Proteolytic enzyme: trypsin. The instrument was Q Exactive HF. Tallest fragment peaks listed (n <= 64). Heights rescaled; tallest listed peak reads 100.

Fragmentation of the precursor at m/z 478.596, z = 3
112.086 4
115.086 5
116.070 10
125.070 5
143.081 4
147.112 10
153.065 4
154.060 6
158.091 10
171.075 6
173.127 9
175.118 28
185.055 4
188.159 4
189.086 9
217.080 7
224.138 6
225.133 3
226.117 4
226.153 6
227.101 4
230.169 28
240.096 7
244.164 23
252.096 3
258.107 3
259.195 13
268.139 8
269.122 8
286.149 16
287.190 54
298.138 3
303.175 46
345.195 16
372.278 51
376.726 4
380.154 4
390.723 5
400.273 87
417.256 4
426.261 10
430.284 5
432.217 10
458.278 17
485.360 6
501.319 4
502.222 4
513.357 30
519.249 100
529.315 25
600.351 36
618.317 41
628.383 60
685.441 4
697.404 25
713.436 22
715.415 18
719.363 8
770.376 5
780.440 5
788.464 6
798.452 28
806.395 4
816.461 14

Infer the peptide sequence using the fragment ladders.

The precursor is at m/z 478.596, its charge is 3+, and its neutral mass is 1432.766 Da.

Stepping through the y ions from the C-terminus, beginning from water plus a proton (19.018):
y1 175.118: +156.100 = R
y2 303.175: +128.057 = Q
y3 432.217: +129.042 = E
y4 519.249: +87.032 = S
y5 618.317: +99.068 = V
y6 719.363: +101.046 = T
y7 806.395: +87.032 = S
The last y ion falls 627.38 short of MH+, which corresponds to a gap of unknown composition

b fragments, read from the N-terminus, starting with one proton (1.007):
b1 287.190: +286.183 = G with the terminal +229.16
b2 400.273: +113.083 = L/I
b3 513.357: +113.084 = L/I
b4 628.383: +115.026 = D
b5 715.415: +87.032 = S
b6 816.461: +101.046 = T

It matches (tmt)-GIIDSTVSEQR, which is 1432.772 Da by calculation. The masses do not tell L from I, so that choice is not read from the ladders.

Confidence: 0.99
Assigned peaks: [(519.249, "y(4)"), (400.273, "b(2)"), (628.383, "b(4)"), (287.190, "b(1)"), (372.278, "a(2)"), (303.175, "y(2)"), (618.317, "y(5)"), (513.357, "b(3)"), (175.118, "y(1)"), (230.169, "cleaved tag"), (798.452, "b(6)-H2O"), (697.404, "b(5)-H2O"), (715.415, "b(5)"), (286.149, "y(2)-NH3"), (816.461, "b(6)"), (259.195, "a(1)"), (432.217, "y(3)"), (158.091, "y(1)-NH3"), (189.086, "int(ST)"), (719.363, "y(6)"), (240.096, "int(EQ-H2O)"), (217.080, "int(SE)"), (171.075, "int(ST-H2O)"), (788.464, "a(6)"), (485.360, "a(3)"), (502.222, "y(4)-NH3"), (112.086, "imm R-NH3"), (806.395, "y(7)"), (258.107, "int(EQ)")]